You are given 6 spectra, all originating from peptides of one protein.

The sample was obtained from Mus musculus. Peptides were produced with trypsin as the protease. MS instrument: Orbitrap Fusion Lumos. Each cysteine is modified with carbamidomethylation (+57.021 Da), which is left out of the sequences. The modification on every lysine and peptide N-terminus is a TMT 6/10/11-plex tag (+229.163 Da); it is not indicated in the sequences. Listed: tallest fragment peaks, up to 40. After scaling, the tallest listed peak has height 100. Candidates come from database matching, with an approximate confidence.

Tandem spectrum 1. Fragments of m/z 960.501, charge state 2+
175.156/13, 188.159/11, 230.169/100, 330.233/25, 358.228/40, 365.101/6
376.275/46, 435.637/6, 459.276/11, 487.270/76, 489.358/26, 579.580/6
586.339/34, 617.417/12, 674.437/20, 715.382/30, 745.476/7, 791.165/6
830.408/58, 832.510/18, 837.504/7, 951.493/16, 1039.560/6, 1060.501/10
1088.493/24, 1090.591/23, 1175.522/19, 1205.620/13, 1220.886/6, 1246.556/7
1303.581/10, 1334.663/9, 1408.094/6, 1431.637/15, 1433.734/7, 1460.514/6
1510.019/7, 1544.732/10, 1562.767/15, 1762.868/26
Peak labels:
376.275 y1 +K
489.358 y2 +L
617.417 y3 +Q
674.437 y4 +G
745.476 y5 +A
832.510 y6 +S
1090.591 y8 +EE
1205.620 y9 +D
1334.663 y10 +E
1433.734 y11 +V
1562.767 y12 +E
358.228 b1 +Q
487.270 b2 +E
586.339 b3 +V
715.382 b4 +E
830.408 b5 +D
1088.493 b7 +EE
1175.522 b8 +S
1246.556 b9 +A
1303.581 b10 +G
1431.637 b11 +Q
1544.732 b12 +L
330.233 a1
459.276 a2
1060.501 a7
951.493 precursor-H2O++
230.169 whole tag
Plausible peptides:
* QEVEDEESAGQLK (99%)

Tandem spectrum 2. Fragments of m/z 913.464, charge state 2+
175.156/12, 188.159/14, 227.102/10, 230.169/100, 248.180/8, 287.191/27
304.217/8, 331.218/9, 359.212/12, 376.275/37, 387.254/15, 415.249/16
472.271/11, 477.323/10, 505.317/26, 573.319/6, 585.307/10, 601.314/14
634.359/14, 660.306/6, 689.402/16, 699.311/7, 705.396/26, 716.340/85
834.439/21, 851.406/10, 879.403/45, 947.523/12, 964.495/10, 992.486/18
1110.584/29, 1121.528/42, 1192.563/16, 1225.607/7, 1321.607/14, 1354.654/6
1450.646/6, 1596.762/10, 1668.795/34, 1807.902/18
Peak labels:
376.275 y1 +K
505.317 y2 +E
634.359 y3 +E
705.396 y4 +A
834.439 y5 +E
947.523 y6 +I
1110.584 y7 +Y
1225.607 y8 +D
1354.654 y9 +E
287.191 b1 +G
415.249 b2 +Q
472.271 b3 +G
601.314 b4 +E
716.340 b5 +D
879.403 b6 +Y
992.486 b7 +I
1121.528 b8 +E
1192.563 b9 +A
1321.607 b10 +E
1450.646 b11 +E
699.311 b5-NH3
387.254 a2
573.319 a4
851.406 a6
964.495 a7
230.169 whole tag
Plausible peptides:
* GQGEDYIEAEEK (99%)

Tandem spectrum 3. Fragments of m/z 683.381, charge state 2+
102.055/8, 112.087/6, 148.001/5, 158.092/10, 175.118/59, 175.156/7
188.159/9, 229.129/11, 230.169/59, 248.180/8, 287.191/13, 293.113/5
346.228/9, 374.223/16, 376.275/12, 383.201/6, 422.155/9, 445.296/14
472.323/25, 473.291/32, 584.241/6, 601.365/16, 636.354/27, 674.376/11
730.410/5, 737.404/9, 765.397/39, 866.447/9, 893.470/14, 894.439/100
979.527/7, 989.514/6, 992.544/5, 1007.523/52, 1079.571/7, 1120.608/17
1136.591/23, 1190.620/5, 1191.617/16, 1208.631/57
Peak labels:
175.118 y1 +R
472.323 y4 +LLA
601.365 y5 +E
730.410 y6 +E
893.470 y7 +Y
992.544 y8 +V
1079.571 y9 +S
287.191 b1 +G
374.223 b2 +S
473.291 b3 +V
636.354 b4 +Y
765.397 b5 +E
894.439 b6 +E
1007.523 b7 +L
1120.608 b8 +L
158.092 y1-NH3
229.129 y2-NH3
989.514 b7-H2O
346.228 a2
445.296 a3
737.404 a5
866.447 a6
979.527 a7
674.376 precursor-H2O++
293.113 internal YE
422.155 internal YEE
102.055 imm(E)
112.087 imm(R-NH3)
230.169 whole tag
Plausible peptides:
* GSVYEELLAR (99%)

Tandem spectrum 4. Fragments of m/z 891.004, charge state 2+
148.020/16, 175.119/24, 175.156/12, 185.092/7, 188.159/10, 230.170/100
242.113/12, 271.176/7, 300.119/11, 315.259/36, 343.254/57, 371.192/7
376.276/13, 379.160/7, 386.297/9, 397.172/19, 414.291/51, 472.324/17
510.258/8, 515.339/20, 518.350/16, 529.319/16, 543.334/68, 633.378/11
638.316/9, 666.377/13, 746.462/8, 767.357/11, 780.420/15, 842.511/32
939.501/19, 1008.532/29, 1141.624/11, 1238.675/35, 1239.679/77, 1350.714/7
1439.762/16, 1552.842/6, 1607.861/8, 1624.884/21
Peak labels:
175.119 y1 +R
472.324 y4 +IAL
842.511 y7 +IQE
1141.624 y10 +PSD
1238.675 y11 +P
343.254 b1 +L
414.291 b2 +A
543.334 b3 +E
939.501 b7
271.176 y2-NH3
315.259 a1
386.297 a2
515.339 a3
185.092 internal PS
300.119 internal PSD
371.192 internal IQE
397.172 internal PPSD
510.258 internal PPSDI
638.316 internal PPSDIQ
230.170 whole tag
Plausible peptides:
* LAEPPSDIQEIALR (99%)

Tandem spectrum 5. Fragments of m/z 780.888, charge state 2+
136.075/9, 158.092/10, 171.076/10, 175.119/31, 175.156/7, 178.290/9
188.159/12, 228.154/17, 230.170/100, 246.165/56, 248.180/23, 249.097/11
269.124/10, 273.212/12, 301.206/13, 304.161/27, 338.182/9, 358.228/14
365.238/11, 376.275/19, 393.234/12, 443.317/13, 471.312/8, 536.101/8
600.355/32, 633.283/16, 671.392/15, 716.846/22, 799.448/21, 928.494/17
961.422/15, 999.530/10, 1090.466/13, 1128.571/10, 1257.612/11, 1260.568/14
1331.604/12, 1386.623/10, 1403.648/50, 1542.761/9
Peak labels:
175.119 y1 +R
304.161 y2 +E
633.283 y5 +AEE
961.422 y8 +AQE
1090.466 y9 +E
1260.568 y11 +GL
301.206 b1 +A
358.228 b2 +G
471.312 b3 +L
600.355 b4 +E
671.392 b5 +A
799.448 b6 +Q
928.494 b7 +E
999.530 b8 +A
1128.571 b9 +E
1257.612 b10 +E
158.092 y1-NH3
273.212 a1
443.317 a3
230.170 whole tag
Plausible peptides:
* AGLEAQEAEEER (99%)

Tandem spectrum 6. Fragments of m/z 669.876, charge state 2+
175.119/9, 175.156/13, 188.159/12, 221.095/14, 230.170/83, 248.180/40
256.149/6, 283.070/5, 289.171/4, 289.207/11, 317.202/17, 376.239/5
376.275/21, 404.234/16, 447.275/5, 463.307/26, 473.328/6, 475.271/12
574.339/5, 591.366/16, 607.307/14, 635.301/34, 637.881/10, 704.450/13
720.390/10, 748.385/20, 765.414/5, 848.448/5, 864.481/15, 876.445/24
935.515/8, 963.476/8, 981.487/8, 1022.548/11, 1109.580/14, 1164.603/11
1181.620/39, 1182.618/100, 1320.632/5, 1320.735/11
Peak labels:
376.275 y1 +K
463.307 y2 +S
591.366 y3 +Q
704.450 y4 +L
864.481 y5 +C
935.515 y6 +A
1022.548 y7 +S
317.202 b1 +S
404.234 b2 +S
475.271 b3 +A
635.301 b4 +C
748.385 b5 +L
876.445 b6 +Q
963.476 b7 +S
574.339 y3-NH3
289.207 a1
376.239 a2
447.275 a3
607.307 a4
720.390 a5
848.448 a6
230.170 whole tag
Plausible peptides:
* SSACLQSK (99%)

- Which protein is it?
  Nesprin-2 (Syne2, Q6ZWQ0).